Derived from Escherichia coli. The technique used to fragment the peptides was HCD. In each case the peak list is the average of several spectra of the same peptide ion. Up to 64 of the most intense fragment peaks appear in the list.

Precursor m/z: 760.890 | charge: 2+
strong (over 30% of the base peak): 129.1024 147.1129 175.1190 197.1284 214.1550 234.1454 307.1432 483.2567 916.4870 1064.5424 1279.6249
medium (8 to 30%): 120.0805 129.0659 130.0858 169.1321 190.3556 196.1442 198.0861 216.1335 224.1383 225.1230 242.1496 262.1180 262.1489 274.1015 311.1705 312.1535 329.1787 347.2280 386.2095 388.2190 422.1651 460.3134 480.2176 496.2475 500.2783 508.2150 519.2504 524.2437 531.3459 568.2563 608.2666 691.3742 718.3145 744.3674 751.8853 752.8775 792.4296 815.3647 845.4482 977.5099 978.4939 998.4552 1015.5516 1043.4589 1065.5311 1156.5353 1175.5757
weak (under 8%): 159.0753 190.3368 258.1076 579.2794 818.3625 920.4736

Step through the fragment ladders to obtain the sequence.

Precursor record: m/z 760.890 | charge 2+ | neutral mass 1519.765 Da.

y ions read from the C-terminal end; the starting point is water plus a proton (19.018):
y1 147.1129: +128.0951 = K
y2 234.1454: +87.0325 = S
y3 347.2280: +113.0826 = L/I
y4 460.3134: +113.0854 = L/I
y5 531.3459: +71.0325 = A
y 691.3742: +160.0283 = possibly C + G (order not shown)
y 792.4296: +101.0554 = T
y 920.4736: +128.0440 = Q
y 977.5099: +57.0363 = G
y 1064.5424: +87.0325 = S
y 1279.6249: +215.0825 = possibly N + T, or Q + S (order not shown)
From the final y ion to the whole peptide (MH+): 241.15 = possibly L/I + Q (order not shown)

b ions: N-terminus first, starting mass one proton (1.007):
b2 242.1496: +241.1423 = possibly L/I + Q (order not shown)
b3 329.1787: +87.0291 = S

b 329.1787 plus y 1064.5424 differs from the neutral mass plus two protons by 128.06 = Q

Result: (241.1423 Da)SQSGQT(160.0283 Da)ALLSK, incomplete where a mass is shown. L = Leu or Ile.

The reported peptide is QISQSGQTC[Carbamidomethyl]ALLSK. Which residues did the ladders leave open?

241.1423 = QI (calculated 241.143)
160.0283 = C[Carbamidomethyl] (calculated 160.031)
The peptide's calculated mass is 1519.766 Da.

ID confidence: 99%
Assigned peaks:
129.1024 y1-18
130.0858 y1-17
147.1129 y1
214.1550 a2
216.1335 y2-18
224.1383 b2-18
225.1230 b2-17
234.1454 y2
242.1496 b2
311.1705 b3-18
312.1535 b3-17
329.1787 b3
347.2280 y3
460.3134 y4
531.3459 y5
691.3742 y6
751.8853 parent-18^2
792.4296 y7
920.4736 y8
977.5099 y9
1043.4589 b10-18
1064.5424 y10
1065.5311 y10 isotope
1156.5353 b11-18
1175.5757 y11-17
1279.6249 y12